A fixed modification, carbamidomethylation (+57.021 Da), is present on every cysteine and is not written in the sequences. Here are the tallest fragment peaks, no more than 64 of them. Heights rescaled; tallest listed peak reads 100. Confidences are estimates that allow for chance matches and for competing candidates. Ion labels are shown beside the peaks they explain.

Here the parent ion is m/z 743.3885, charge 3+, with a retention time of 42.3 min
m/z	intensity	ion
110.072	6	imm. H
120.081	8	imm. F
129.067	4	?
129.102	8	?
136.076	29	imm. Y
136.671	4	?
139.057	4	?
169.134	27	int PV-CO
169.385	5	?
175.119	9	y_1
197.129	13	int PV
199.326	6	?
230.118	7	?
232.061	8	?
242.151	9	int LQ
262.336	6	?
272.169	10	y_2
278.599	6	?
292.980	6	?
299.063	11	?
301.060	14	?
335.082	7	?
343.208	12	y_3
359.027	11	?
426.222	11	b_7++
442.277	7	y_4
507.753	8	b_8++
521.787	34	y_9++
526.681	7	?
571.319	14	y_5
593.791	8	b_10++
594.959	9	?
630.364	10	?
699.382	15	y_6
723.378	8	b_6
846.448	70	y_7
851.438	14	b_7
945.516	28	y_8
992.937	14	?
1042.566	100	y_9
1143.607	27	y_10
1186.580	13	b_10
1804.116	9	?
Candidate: KHSQELQYATPVFQEVAPR
Certainty: very high
Other possibilities: n/a
Elemental formula: C100H154N28O30
Monoisotopic mass: 2227.1386 Da
Explained intensity: 76%
Bond coverage: 13 of 18
Source protein: Allergin-1 (MILR1, Q7Z6M3)
Organism: Homo sapiens
Measured neutral mass: 2227.144 Da

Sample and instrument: This sample is of Homo sapiens origin. Fragmentation was done with HCD.